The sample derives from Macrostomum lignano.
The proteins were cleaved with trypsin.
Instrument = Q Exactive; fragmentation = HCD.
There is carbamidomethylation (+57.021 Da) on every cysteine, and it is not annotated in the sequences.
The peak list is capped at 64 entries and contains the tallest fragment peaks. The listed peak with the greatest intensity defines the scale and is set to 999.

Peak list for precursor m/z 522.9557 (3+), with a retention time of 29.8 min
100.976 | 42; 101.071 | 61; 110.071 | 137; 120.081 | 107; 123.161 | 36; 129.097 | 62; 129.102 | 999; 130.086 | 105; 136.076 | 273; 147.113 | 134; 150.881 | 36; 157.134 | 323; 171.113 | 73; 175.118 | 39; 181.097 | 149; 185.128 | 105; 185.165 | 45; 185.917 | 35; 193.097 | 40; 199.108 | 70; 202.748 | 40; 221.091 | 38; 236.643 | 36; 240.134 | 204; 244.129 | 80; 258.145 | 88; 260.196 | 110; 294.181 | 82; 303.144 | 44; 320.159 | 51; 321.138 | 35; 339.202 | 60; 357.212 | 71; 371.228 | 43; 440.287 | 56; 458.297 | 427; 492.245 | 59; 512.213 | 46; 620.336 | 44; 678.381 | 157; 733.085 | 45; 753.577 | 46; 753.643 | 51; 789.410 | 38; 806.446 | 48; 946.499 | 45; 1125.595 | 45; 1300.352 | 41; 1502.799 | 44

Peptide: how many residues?
14 residues long.

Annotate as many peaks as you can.
147.113 is y1 +K; 260.196 is y2 +I; 458.297 is y4 +PT; 678.381 is y6 +GY; 806.446 is y7 +Q; 1125.595 is y10 +YGV; 185.128 is b2 +LA; 946.499 is b9; 129.102 is y1-H2O; 130.086 is y1-NH3; 440.287 is y4-H2O; 789.410 is y7-NH3; 157.134 is a2; 320.159 is YGV internal; 492.245 is AEKY internal; 101.071 is imm. Q; 136.076 is imm. Y

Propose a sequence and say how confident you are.
LAEKYGVQGYPTIK, probability 0.99

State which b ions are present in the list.
b2 and b9.